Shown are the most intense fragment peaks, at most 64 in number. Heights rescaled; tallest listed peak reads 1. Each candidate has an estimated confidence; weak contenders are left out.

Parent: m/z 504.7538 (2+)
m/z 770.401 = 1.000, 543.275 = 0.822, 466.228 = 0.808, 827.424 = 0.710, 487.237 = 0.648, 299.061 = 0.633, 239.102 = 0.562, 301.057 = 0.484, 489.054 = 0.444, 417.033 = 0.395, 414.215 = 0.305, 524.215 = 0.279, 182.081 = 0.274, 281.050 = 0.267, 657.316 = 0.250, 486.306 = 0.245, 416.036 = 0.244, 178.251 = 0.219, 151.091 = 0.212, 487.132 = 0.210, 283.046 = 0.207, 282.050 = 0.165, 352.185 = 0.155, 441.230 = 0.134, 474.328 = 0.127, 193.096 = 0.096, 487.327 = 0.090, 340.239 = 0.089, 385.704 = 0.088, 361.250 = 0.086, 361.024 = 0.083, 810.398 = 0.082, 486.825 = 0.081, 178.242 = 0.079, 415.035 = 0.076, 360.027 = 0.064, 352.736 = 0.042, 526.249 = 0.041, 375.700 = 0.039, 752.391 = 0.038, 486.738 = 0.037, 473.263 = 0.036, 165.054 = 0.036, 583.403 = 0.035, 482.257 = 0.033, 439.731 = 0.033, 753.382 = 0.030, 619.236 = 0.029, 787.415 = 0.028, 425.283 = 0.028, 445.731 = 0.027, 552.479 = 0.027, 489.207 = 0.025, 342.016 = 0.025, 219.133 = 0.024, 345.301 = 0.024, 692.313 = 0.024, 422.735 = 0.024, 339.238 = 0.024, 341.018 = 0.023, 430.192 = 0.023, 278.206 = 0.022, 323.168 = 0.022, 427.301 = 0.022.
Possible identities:
- QETAINIGY (confidence 0.99)
Modifications: none; Theoretical neutral mass: 1007.4924 Da; Precursor error: +0.7 ppm; Matched intensity: 42%; Bonds covered: 5 of 8; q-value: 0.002; Observed mass: 1007.493 Da; Order taken from the database: Q1-A4
Labelled peaks: 182.081 -> y1, 239.102 -> y2, 352.185 -> y3, 430.192 -> b4, 466.228 -> y4, 526.249 -> b5-NH3, 543.275 -> b5, 657.316 -> b6, 752.391 -> b7-H2O, 753.382 -> b7-NH3, 770.401 -> b7, 810.398 -> b8-NH3, 827.424 -> b8

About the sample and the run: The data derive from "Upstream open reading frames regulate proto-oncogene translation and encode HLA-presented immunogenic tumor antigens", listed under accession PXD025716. The biological source of the sample is Homo sapiens. Conditions of this sample: material: CD34-enriched hematopoietic progenitor cells from mobilized blood; clinical group: benign (no hematological malignancy); extract: HLA class I peptides (W6/32 immunoaffinity); method: nano-LC-MS/MS, Orbitrap Fusion Lumos, CID, positive. Prep note: protease digestion skipped. Ion dissociation was performed by CID.